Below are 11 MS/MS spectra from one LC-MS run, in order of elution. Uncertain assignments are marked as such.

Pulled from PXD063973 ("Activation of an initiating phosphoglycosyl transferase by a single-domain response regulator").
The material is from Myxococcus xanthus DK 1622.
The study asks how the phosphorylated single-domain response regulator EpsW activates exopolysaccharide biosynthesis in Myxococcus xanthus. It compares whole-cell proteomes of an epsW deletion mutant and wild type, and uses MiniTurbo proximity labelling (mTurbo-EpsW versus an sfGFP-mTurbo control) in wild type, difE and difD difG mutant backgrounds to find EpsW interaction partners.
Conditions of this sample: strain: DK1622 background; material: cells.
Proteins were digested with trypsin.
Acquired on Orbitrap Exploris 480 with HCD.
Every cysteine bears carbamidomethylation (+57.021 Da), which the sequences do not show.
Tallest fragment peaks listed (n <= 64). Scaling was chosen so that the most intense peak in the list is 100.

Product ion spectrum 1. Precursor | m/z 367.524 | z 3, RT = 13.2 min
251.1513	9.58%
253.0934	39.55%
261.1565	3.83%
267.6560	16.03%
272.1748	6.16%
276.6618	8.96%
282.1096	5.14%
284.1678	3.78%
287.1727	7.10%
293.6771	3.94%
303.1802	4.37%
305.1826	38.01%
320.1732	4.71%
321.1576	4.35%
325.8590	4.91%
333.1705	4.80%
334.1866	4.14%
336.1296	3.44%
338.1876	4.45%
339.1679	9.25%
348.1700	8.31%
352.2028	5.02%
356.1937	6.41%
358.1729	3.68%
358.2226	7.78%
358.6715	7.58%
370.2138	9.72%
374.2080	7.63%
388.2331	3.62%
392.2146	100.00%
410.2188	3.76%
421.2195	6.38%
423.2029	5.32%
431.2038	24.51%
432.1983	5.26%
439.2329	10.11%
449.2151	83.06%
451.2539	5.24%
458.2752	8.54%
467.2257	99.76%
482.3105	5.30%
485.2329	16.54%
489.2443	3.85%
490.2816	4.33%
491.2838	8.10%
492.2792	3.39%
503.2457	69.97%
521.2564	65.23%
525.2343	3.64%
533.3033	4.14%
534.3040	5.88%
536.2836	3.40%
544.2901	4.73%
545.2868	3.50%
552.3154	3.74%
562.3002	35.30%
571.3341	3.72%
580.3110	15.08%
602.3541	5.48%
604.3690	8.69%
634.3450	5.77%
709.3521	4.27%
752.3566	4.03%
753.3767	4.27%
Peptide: N(deam)HLTIESTGK (firm, 99%)
Calculated mass: 1099.5510 Da
Protein: Bactofilin BacN (bacN, Q1D3H0)
Protein's organism: Myxococcus xanthus
Matched peaks: internal HL = 251.1513 | b2 = 253.0934 | y3-H2O = 287.1727 | y3 = 305.1826 | b3-H2O = 348.1700 | y4-H2O = 374.2080 | y4 = 392.2146 | a4 = 439.2329 | b8^2+ = 449.2151 | b4 = 467.2257 | y5-H2O = 503.2457 | y5 = 521.2564 | a5 = 552.3154 | b5-H2O = 562.3002 | b5 = 580.3110 | y6 = 634.3450 | b6 = 709.3521

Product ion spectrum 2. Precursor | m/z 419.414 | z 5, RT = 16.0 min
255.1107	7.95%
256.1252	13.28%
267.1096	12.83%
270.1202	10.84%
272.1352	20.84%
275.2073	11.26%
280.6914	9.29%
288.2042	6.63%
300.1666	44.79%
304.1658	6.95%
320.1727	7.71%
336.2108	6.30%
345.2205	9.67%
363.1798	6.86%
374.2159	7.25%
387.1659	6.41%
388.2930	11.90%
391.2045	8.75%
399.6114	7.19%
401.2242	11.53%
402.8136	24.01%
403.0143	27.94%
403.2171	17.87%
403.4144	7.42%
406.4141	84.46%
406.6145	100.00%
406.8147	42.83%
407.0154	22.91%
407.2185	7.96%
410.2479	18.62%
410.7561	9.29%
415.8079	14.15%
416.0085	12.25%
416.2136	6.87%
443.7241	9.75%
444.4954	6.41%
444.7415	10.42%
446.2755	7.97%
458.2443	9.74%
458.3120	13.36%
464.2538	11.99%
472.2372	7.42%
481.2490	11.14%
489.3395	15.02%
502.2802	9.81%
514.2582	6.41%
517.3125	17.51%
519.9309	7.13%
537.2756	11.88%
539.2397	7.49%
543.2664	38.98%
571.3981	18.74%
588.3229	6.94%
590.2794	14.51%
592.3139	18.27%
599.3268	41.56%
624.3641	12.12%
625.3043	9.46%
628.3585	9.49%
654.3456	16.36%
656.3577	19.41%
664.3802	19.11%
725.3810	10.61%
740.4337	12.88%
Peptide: M(ox)GNFHVSIKEEDEATLKK with an M+1 precursor (speculative, 20%) or MGNFH(ox)VSIKEEDEATLKK with an M+1 precursor (speculative, 10%)
Matched peaks for the first candidate: b3-CH4SO = 255.1107 | y2 = 275.2073 | y5^2+ = 280.6914 | y6-H2O^2+ = 336.2108 | y3 = 388.2930 | prec-CH4SO^5+ = 406.4141 | prec-CH4SO^5+ 13C = 406.6145 | prec-CH4SO^5+ 13C2 = 406.8147 | prec-CH4SO^5+ 13C3 = 407.0154 | prec-NH3^5+ = 415.8079 | prec-NH3^5+ 13C = 416.0085 | y8-H2O^2+ = 458.2443 | y12^3+ = 464.2538 | y4 = 489.3395 | b5-CH4SO = 539.2397

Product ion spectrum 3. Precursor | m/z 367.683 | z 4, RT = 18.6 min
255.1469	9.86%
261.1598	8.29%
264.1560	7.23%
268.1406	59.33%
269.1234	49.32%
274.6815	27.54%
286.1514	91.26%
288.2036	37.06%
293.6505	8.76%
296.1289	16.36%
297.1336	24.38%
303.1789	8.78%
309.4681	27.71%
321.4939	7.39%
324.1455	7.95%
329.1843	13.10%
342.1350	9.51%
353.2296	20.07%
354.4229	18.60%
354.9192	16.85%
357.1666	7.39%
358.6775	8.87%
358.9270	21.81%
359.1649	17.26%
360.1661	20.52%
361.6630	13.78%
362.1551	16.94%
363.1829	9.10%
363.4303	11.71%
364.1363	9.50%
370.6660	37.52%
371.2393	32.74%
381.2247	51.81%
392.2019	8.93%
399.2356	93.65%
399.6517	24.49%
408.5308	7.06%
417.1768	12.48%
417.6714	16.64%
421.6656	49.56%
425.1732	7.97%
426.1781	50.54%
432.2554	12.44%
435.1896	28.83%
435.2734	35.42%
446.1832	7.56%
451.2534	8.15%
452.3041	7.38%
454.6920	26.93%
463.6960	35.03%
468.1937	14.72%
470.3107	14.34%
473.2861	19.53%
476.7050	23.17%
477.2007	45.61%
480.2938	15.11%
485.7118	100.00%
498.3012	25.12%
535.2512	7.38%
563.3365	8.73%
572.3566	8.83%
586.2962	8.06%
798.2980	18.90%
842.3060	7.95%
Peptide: ERLVTELENQAK with a calcium ion in place of two protons (+37.947 Da); the site is not settled (tentative, 40%)
Matched peaks: b2-H2O = 268.1406 | b2-NH3 = 269.1234 | b2 = 286.1514 | y3-NH3 = 329.1843 | y6-H2O^2+ = 361.6630 | y6-NH3^2+ = 362.1551 | prec-H2O^4+ = 363.1829 | prec-NH3^4+ = 363.4303 | y6^2+ = 370.6660 | a3 = 371.2393 | b3-H2O = 381.2247 | b3 = 399.2356 | y7-H2O^2+ = 426.1781 | y7^2+ = 435.1896 | a4 = 470.3107 | y8-H2O^2+ = 476.7050 | y8-NH3^2+ = 477.2007 | b4-H2O = 480.2938 | y8^2+ = 485.7118 | b4 = 498.3012 | y9^2+ = 535.2512

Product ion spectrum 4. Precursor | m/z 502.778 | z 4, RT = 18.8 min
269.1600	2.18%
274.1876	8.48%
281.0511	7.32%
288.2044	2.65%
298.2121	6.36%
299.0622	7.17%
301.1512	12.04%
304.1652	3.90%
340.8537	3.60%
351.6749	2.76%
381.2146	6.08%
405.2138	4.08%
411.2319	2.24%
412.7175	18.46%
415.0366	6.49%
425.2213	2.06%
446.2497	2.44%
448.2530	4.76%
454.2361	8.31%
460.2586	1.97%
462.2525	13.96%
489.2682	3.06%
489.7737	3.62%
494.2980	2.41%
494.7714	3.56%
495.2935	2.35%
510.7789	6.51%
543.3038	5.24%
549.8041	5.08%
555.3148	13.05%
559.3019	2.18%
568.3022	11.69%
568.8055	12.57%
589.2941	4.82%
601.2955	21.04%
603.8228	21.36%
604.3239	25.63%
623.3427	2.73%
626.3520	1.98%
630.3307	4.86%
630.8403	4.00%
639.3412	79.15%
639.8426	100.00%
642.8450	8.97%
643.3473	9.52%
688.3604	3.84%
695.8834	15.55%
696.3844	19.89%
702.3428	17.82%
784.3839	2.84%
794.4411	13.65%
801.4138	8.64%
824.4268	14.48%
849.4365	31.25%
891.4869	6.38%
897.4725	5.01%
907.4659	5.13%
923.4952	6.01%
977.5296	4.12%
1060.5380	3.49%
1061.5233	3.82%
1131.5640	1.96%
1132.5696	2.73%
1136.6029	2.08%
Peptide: KHASLTGD(me)VPPPPAAPPDVK (speculative, 20%) or K(me)HASLTGDVPPPPAAPPDVK (speculative, 15%)
Matched peaks for the first candidate: b5^2+ = 269.1600 | b10^3+ = 340.8537 | b8^2+ = 412.7175 | y9^2+ = 446.2497 | b9^2+ = 462.2525 | b10^2+ = 510.7789 | y11^2+ = 543.3038 | y5 = 555.3148 | b11^2+ = 559.3019 | y6 = 626.3520 | y8 = 794.4411 | b8 = 824.4268 | y9 = 891.4869 | b9 = 923.4952

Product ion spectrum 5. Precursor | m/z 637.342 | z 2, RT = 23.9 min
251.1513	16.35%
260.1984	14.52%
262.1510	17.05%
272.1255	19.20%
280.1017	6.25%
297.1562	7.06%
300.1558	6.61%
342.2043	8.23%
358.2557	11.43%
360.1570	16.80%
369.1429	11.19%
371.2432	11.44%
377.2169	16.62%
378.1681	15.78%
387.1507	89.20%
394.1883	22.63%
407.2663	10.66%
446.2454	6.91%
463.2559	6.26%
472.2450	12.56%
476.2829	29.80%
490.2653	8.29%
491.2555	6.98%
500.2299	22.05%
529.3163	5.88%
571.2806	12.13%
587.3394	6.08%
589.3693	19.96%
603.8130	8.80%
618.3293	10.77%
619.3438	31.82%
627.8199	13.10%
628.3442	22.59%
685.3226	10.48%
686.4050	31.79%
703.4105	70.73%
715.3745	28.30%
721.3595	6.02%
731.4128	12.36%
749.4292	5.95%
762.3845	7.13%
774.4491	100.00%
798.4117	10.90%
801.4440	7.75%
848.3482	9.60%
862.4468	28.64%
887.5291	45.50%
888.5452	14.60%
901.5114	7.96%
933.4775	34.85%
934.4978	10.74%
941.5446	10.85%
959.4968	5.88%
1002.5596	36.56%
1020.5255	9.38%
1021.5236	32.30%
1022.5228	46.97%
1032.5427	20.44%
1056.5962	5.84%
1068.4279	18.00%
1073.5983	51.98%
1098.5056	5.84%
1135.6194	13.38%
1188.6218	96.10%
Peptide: no peptide assigned

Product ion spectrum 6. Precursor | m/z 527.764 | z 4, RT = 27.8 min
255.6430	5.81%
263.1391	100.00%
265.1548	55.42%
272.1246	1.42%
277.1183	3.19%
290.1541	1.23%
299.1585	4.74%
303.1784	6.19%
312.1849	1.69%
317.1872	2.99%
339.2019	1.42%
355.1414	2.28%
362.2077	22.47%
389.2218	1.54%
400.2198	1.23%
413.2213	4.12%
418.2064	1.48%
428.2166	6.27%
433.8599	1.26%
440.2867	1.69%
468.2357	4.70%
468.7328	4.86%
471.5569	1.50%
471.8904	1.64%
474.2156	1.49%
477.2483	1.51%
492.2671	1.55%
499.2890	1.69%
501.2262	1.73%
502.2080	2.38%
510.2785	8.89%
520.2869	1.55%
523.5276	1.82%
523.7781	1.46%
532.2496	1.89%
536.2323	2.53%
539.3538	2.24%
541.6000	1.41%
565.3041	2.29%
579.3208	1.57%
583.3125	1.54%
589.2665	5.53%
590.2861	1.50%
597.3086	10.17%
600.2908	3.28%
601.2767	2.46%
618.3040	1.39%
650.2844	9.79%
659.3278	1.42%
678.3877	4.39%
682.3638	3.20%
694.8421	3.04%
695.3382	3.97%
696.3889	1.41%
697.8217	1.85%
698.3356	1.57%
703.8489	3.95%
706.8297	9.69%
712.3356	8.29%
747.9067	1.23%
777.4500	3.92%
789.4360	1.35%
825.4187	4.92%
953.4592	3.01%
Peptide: EKVEPLLVEPYALGNDQR + a calcium ion in place of two protons (+37.947 Da) (site open) (good, 90%)
Protein: Conserved domain protein (MXAN_3291, Q1D783)
Protein's organism: Myxococcus xanthus
Matched peaks: y2 = 303.1784 | b3-H2O = 339.2019 | y3 = 418.2064 | y8^2+ = 468.7328 | y4 = 532.2496 | b5-H2O = 565.3041 | b5 = 583.3125 | y5 = 589.2665 | y11^2+ = 650.2844 | b11-H2O^2+ = 659.3278 | b6-H2O = 678.3877 | b12-H2O^2+ = 694.8421 | b12-NH3^2+ = 695.3382 | b6 = 696.3889 | y12-H2O^2+ = 697.8217 | b12^2+ = 703.8489 | y12^2+ = 706.8297

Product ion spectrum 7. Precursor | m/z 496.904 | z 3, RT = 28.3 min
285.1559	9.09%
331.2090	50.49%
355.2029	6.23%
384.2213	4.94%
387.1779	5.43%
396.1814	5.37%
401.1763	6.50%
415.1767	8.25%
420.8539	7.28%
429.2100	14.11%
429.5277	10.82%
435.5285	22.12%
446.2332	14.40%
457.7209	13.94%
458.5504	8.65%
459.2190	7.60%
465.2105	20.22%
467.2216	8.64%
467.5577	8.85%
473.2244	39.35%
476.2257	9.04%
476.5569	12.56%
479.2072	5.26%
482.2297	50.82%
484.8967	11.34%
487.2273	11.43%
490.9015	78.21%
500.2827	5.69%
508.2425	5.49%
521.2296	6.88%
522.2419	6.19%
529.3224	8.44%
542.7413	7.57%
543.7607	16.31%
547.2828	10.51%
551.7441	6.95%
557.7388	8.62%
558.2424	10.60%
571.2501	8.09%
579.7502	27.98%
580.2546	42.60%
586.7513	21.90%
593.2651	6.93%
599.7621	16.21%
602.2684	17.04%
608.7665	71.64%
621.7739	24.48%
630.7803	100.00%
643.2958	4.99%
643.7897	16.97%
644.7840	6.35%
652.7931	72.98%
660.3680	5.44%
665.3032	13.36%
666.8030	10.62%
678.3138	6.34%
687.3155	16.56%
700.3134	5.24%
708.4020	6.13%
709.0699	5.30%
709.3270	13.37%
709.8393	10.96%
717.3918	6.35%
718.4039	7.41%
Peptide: ALTTEAFGLTDVGR, carrying a calcium ion in place of two protons (+37.947 Da) at an undetermined site (good, 90%)
Protein: Protein phosphatase/cyclic nucleotide-binding domain protein (MXAN_4398, Q1D452)
Protein's organism: Myxococcus xanthus
Matched peaks: y3 = 331.2090 | y4-NH3 = 429.2100 | y12^3+ = 435.5285 | y4 = 446.2332 | y13^3+ = 473.2244 | prec-H2O^3+ = 490.9015 | y10-H2O^2+ = 542.7413 | y5 = 547.2828 | y10^2+ = 551.7441 | y11-H2O^2+ = 593.2651 | y11^2+ = 602.2684 | y12-H2O^2+ = 643.7897 | y12^2+ = 652.7931 | y6 = 660.3680 | y13^2+ = 709.3270 | y7 = 717.3918

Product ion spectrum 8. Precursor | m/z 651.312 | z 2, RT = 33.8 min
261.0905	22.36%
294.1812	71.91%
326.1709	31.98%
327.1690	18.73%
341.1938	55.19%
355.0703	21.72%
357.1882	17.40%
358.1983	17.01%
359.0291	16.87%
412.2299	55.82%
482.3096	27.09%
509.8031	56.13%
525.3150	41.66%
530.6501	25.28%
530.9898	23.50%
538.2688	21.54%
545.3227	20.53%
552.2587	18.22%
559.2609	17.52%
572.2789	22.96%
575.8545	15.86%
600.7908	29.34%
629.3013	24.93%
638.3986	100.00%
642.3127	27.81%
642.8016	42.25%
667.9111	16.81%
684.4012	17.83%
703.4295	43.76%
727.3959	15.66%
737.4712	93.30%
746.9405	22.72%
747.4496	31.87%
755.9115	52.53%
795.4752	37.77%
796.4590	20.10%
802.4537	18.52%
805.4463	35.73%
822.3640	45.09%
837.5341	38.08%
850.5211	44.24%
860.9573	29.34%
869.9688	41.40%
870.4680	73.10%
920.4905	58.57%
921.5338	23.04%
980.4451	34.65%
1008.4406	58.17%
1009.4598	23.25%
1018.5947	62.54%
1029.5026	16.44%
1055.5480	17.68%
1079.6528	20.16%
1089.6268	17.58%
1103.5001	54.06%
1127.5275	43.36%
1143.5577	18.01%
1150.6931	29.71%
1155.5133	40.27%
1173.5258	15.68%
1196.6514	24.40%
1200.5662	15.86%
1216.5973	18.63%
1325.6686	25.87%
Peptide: TGNDELLGWFK + a sodium ion in place of a proton (+21.982 Da) (site open) (good, 90%)
Protein: Antifreeze protein (MXAN_5582, Q1D0V2)
Protein's organism: Myxococcus xanthus
Matched peaks: y2 = 294.1812 | y9^2+ = 572.2789 | y10^2+ = 600.7908 | prec-H2O^2+ = 642.3127 | prec-NH3^2+ = 642.8016 | b8 = 822.3640 | a9 = 980.4451 | b9 = 1008.4406 | y8 = 1029.5026 | y9 = 1143.5577 | b10 = 1155.5133 | y10 = 1200.5662

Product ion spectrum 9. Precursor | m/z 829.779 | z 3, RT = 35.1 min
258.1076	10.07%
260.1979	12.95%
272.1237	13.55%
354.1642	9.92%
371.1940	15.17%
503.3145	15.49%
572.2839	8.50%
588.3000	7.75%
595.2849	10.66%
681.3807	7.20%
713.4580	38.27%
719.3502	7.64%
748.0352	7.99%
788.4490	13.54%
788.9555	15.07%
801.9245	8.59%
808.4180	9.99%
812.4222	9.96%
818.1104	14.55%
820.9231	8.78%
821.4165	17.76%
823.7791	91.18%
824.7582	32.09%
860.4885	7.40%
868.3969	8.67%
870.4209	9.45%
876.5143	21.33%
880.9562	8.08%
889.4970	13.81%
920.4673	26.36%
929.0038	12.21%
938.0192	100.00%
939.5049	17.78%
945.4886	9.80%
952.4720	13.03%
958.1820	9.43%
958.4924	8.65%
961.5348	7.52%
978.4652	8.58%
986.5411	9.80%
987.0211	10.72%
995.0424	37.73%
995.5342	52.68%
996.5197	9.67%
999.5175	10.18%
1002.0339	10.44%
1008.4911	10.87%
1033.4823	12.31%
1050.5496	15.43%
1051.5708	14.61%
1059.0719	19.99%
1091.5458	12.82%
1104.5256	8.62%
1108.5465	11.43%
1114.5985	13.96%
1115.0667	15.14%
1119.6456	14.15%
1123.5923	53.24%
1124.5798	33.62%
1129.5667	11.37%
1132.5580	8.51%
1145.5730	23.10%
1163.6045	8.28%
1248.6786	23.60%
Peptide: QIEQNPW(ox)TLLEDKYPIGSVIK (fair, 75%)
Matched peaks: internal EQ = 258.1076 | y2 = 260.1979 | b3-NH3 = 354.1642 | b3 = 371.1940 | b5-H2O = 595.2849 | y7 = 713.4580 | y14^2+ = 788.4490 | y14^2+ 13C = 788.9555 | prec-H2O^3+ = 823.7791 | y8 = 876.5143 | y15^2+ = 889.4970 | y16^2+ = 938.0192 | y17^2+ = 995.0424 | y18-NH3^2+ = 1050.5496 | y18^2+ = 1059.0719 | b9-H2O = 1108.5465 | y10 = 1119.6456 | y19^2+ = 1123.5923 | y11 = 1248.6786

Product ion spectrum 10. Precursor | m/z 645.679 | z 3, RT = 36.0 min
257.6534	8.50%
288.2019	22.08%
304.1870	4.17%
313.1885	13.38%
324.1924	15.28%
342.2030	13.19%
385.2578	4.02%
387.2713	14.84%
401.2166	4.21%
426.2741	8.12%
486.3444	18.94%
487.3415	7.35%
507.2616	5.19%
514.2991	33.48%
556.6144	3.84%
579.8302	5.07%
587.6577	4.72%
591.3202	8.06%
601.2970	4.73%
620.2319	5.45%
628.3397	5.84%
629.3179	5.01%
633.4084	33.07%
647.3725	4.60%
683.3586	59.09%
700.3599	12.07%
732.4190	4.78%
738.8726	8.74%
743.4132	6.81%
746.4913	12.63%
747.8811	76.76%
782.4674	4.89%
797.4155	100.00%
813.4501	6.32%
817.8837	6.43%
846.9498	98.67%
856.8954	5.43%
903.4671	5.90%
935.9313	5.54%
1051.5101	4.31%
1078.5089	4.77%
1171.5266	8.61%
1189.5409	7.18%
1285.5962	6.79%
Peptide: EIVVEGQPGEELFVVIR plus a sodium ion in place of a proton (+21.982 Da), site not determined (good, 90%)
Protein: Protein phosphatase/cyclic nucleotide-binding domain protein (MXAN_4398, Q1D452)
Protein's organism: Myxococcus xanthus
Matched peaks: y2 = 288.2019 | b3-H2O = 324.1924 | b3 = 342.2030 | y3 = 387.2713 | y4 = 486.3444 | y5 = 633.4084 | y12^2+ = 683.3586 | y13-H2O^2+ = 738.8726 | y6 = 746.4913 | y13^2+ = 747.8811 | y14^2+ = 797.4155 | y15^2+ = 846.9498 | b11-H2O = 1171.5266 | b11 = 1189.5409 | b12-NH3 = 1285.5962

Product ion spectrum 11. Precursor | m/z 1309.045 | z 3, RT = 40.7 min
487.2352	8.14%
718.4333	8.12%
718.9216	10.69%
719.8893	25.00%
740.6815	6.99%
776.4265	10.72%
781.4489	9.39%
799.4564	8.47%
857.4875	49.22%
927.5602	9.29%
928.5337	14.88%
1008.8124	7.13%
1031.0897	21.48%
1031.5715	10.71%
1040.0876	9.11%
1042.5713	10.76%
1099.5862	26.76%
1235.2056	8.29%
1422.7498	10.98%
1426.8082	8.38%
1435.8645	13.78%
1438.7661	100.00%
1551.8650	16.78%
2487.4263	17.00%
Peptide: VLTATEALKPQALVVDSIQTMYLPELGNAPGSITQVR with an M+1 precursor (good, 90%)
Calculated mass: 3923.1078 Da
Protein: DNA repair protein RadA (radA, Q1DCW0)
Protein's organism: Myxococcus xanthus
Matched peaks: b14^2+ = 718.4333 | y14^2+ = 719.8893 | y15^2+ = 776.4265 | b8-H2O = 781.4489 | b8 = 799.4564 | y8 = 857.4875 | b9 = 927.5602 | y9 = 928.5337 | b20-H2O^2+ = 1031.0897 | b20-NH3^2+ = 1031.5715 | b20^2+ = 1040.0876 | y10 = 1042.5713 | y11 = 1099.5862 | b14 = 1435.8645 | y14 = 1438.7661 | y15 = 1551.8650